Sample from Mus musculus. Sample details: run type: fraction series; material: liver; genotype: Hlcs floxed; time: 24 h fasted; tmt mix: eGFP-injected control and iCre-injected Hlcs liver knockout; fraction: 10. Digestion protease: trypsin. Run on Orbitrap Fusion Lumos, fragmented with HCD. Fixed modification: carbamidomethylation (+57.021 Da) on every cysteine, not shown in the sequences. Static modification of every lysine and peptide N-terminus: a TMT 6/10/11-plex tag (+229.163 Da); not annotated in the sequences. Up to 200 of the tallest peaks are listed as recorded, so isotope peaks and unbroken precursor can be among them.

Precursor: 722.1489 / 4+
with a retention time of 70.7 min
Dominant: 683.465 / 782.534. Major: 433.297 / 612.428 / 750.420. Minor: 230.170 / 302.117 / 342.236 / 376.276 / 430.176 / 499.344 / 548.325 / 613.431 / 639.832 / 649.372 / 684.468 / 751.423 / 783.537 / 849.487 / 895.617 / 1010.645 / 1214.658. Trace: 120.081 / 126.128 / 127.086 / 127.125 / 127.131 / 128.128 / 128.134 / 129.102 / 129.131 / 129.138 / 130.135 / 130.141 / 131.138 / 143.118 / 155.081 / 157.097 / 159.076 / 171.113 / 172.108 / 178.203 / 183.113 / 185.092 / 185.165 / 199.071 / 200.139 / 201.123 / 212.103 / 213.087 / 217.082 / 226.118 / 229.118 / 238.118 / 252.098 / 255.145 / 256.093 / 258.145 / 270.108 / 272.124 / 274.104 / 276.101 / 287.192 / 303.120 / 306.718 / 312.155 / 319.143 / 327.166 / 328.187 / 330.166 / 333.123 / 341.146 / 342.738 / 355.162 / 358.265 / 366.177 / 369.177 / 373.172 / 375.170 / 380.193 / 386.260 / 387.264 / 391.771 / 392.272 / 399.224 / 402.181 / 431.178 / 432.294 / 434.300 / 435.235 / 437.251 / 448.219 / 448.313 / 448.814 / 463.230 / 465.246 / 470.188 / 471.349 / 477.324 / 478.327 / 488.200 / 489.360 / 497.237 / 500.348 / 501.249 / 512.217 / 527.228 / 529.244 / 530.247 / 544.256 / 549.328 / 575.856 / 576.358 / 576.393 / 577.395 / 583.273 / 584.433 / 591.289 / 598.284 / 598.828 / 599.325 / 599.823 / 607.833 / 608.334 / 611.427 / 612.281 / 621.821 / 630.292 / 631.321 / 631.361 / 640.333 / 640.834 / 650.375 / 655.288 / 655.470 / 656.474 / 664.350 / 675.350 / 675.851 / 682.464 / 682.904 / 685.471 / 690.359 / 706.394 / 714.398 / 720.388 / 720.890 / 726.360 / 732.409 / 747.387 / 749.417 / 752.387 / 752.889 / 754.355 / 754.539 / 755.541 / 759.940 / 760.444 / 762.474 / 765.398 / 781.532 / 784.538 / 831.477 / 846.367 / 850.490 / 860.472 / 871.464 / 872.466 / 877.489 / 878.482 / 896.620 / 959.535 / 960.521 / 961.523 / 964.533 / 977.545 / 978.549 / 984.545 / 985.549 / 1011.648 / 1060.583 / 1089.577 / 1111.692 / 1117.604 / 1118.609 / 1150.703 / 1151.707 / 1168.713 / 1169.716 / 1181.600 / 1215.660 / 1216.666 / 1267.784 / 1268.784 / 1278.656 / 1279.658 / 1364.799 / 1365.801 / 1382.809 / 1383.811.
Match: GVLIAVLDTGVDPGAPGM(ox)QVTTDGK
Confidence: 0.90
Other possibilities: GVLIAVLDTGVDPGAP(ox)GMQVTTDGK, 0.10
The doubt is over which residue is modified.
Modifications: oxidation on M18; Error: +1.5 ppm; Explained intensity: 83%; Backbone bonds with an ion: 22 of 24; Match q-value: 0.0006; Observed mass: 2884.566 Da
Peak assignments (best match): 126.128 tag reporter, 127.086 internal-PG-CO, 127.125 tag reporter, 127.131 tag reporter, 128.128 tag reporter, 128.134 tag reporter, 129.102 internal-GV-CO, 129.131 tag reporter, 129.138 tag reporter, 130.135 tag reporter, 130.141 tag reporter, 131.138 tag reporter, 143.118 internal-AV-CO, 155.081 internal-PG, 157.097 internal-GV, 159.076 internal-TG, 171.113 internal-AV, 183.113 internal-VT-H2O, 185.092 internal-DP-CO, 199.071 internal-DT-H2O, 201.123 internal-VT, 213.087 internal-DP, 217.082 internal-DT, 226.118 internal-PGA, 229.118 internal-LD, 230.170 whole tag, 256.093 internal-DTG-H2O, 258.145 internal-TGV, 270.108 internal-DPG, 272.124 internal-GVD, 274.104 internal-DTG, 276.101 internal-M(ox)Q, 287.192 b1, 302.117 internal-PGM(ox), 303.120 internal-PGM(ox) M+1, 312.155 internal-VDP, 328.187 internal-VLD, 330.166 internal-LDT, 333.123 internal-GM(ox)Q, 341.146 internal-DPGA, 358.265 a2, 369.177 internal-GVDP, 373.172 internal-DTGV, 375.170 internal-M(ox)QV, 376.276 y1, 380.193 internal-PGAPG, 386.260 b2, 387.264 b2 M+1, 399.224 internal-AVLD, 430.176 internal-PGM(ox)Q, 431.178 internal-PGM(ox)Q M+1, 433.297 y2, 434.300 y2 M+1, 471.349 a3, 499.344 b3, 500.348 b3 M+1, 527.228 internal-PGAPGM(ox), 529.244 internal-PGM(ox)QV, 530.247 internal-PGM(ox)QV M+1, 548.325 y3, 549.328 y3 M+1, 584.433 a4, 607.833 y10-CH4SO^2, 608.334 y10-CH4SO^2 M+1, 612.428 b4, 613.431 b4 M+1, 630.292 internal-PGM(ox)QVT, 631.321 y10-NH3^2, 631.361 y4-H2O, 639.832 y10^2, 640.333 y10^2 M+1, 640.834 y10^2 M+2, 649.372 y4, 650.375 y4 M+1, 655.470 a5, 656.474 a5 M+1, 675.350 y11^2, 675.851 y11^2 M+1, 683.465 b5, 684.468 b5 M+1, 685.471 b5 M+2, 720.388 y13-CH4SO^2, 720.890 y13-CH4SO^2 M+1, 732.409 y5-H2O, 750.420 y5, 751.423 y5 M+1, 752.387 y13^2, 752.889 y13^2 M+1, 754.539 a6, 755.541 a6 M+1, 782.534 b6, 783.537 b6 M+1, 784.538 b6 M+2, 831.477 y6-H2O, 849.487 y6, 850.490 y6 M+1, 895.617 b7, 896.620 b7 M+1, 959.535 y7-H2O, 960.521 y7-NH3, 961.523 y7-NH3 M+1, 977.545 y7, 978.549 y7 M+1, 1010.645 b8, 1011.648 b8 M+1, 1060.583 y8-CH4SO, 1111.692 b9, 1117.604 y9-CH4SO, 1118.609 y9-CH4SO M+1, 1150.703 b10-H2O, 1151.707 b10-H2O M+1, 1168.713 b10, 1169.716 b10 M+1, 1181.600 y9, 1214.658 y10-CH4SO, 1215.660 y10-CH4SO M+1, 1216.666 y10-CH4SO M+2, 1267.784 b11, 1268.784 b11 M+1, 1278.656 y10, 1279.658 y10 M+1, 1364.799 b12-H2O, 1365.801 b12-H2O M+1, 1382.809 b12, 1383.811 b12 M+1